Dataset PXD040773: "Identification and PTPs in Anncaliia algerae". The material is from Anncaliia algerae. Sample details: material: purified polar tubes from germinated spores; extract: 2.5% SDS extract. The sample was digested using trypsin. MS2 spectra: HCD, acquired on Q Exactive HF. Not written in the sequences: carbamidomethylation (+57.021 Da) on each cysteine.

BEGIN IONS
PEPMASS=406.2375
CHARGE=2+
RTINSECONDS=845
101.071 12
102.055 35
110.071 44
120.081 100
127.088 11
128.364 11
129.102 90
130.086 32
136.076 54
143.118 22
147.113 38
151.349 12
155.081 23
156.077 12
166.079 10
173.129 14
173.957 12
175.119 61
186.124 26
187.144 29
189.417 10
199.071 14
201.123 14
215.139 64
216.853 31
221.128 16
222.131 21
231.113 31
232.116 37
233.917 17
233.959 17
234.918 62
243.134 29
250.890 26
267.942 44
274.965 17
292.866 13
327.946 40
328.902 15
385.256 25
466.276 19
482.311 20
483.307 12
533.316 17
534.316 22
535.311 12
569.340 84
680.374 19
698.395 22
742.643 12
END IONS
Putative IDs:
1) IESPPLR (confidence 95%)
Theoretical neutral mass: 810.4600 Da | Mass error: +0.6 ppm | Matched intensity: 24% | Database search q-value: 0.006 | Protein: ubiquitinyl hydrolase 1 (H312_01606, A0A059F212) | Taxon: Anncaliia algerae | Measured neutral mass: 810.460 Da | Residues whose order the peaks leave open: I1-E2, P5-L6
Assigned peaks:
569.340 → y5
215.139 → a2
175.119 → y1
102.055 → imm. E
243.134 → b2
385.256 → y3
482.311 → y4
680.374 → y6-H2O